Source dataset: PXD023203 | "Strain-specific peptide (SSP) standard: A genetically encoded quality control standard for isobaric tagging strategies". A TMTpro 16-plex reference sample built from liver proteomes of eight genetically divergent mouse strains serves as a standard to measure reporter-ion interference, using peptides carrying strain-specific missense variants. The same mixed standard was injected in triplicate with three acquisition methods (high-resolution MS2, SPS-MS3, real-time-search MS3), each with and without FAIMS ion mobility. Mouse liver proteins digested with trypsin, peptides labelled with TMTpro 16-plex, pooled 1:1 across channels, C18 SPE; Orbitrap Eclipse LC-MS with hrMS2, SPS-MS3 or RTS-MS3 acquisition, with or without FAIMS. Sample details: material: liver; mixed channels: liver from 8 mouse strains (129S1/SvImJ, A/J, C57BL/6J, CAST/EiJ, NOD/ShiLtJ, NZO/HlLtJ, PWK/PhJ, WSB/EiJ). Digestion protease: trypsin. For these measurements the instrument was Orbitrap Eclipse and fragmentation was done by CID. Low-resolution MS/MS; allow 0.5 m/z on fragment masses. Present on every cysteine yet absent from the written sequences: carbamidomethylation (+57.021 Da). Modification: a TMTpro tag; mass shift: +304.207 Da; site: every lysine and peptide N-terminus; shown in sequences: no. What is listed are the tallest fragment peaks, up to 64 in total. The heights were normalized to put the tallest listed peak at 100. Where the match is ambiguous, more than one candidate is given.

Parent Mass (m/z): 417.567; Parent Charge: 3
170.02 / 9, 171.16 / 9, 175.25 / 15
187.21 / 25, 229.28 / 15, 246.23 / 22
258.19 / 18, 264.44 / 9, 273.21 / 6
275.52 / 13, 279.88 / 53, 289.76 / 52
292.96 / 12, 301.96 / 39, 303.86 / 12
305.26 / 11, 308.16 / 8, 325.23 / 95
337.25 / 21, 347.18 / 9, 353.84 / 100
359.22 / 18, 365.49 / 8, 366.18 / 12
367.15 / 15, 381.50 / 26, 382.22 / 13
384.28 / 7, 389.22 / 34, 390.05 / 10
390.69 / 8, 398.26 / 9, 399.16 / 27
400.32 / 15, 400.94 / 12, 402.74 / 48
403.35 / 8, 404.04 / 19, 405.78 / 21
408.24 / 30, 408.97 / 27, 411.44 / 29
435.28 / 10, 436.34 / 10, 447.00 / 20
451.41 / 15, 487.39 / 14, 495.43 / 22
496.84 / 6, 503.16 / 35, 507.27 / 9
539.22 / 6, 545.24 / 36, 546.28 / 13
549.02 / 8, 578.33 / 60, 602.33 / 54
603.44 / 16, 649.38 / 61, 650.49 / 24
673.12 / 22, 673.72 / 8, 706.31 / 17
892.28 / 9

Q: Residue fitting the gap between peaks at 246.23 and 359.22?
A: Gap: 112.99 | Match: leucine or isoleucine (L/I) | Residue mass: 113.08

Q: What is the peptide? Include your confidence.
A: {"ICAGEGLAR": 0.98}

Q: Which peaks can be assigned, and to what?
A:
- 175.25: y1
- 246.23: y2
- 273.21: y5++
- 301.96: y6++
- 325.23: b3++
- 337.25: y7++
- 353.84: b4++
- 359.22: y3
- 447.00: b6++
- 503.16: b7++
- 539.22: b8++
- 545.24: y5
- 546.28: y5 M+1
- 578.33: b2
- 602.33: y6
- 603.44: y6 M+1
- 649.38: b3
- 650.49: b3 M+1
- 706.31: b4

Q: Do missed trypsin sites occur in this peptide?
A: Count: 0.

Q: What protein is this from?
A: Cytochrome P450 2C37 (Cyp2c37, P56654), residues 434 to 442; number of other genes with the same peptide: 3.

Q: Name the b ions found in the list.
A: b2, b3, b4, b6, b7 and b8.